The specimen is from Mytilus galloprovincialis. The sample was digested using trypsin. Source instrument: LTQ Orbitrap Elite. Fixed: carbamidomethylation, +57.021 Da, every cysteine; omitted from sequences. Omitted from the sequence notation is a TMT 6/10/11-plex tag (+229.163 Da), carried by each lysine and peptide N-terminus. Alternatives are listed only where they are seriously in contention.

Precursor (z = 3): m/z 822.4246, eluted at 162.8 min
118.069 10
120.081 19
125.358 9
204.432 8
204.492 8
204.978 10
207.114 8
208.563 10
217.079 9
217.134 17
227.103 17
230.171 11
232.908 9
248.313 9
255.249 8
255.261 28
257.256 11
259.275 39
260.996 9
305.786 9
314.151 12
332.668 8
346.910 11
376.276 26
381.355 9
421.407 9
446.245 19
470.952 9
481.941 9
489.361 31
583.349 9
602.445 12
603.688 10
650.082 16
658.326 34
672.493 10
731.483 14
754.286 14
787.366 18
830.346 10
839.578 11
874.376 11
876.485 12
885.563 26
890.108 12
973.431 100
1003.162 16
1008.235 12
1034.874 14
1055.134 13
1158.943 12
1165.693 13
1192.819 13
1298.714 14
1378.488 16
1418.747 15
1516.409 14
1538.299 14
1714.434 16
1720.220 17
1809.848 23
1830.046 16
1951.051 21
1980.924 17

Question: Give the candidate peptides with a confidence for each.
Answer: SEPDEADPFSFEGPEIIK, very strong

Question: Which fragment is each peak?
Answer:
120.081 → Imm-F
230.171 → intact tag
376.276 → y1
446.245 → b2
489.361 → y2
602.445 → y3
658.326 → b4
731.483 → y4
787.366 → b5
885.563 → y6
973.431 → b7

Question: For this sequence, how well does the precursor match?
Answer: The m/z calculates to 822.4211, so the error is +4.2 ppm.

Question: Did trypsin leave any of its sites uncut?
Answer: No, none.

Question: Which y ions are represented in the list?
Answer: y1, y2, y3, y4 and y6.

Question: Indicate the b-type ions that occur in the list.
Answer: b2, b4, b5 and b7.